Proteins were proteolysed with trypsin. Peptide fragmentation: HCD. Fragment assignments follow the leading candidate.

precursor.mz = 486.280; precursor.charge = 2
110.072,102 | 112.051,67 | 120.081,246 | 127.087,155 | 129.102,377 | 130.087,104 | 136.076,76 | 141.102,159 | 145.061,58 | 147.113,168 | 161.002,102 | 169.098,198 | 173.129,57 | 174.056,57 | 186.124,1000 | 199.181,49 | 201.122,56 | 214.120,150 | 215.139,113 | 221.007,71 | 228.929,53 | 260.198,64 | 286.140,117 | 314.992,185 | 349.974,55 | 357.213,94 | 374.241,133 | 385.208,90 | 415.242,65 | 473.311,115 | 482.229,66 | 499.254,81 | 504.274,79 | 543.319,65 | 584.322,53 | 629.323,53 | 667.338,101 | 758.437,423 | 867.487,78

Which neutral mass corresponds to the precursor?
In daltons, 970.545, from (m/z − 1.00728) × 2.

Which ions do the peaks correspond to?
- y1-18, 129.102
- y1-17, 130.087
- y1, 147.113
- a2, 186.124
- b2, 214.120
- y2, 260.198
- int(GDI), 286.140
- y3-17, 357.213
- y3, 374.241
- int(VGDI), 385.208
- y4, 473.311
- b5-17, 482.229
- b5, 499.254
- y7, 758.437

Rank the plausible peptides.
{"NVGDIVNLK": "99%"}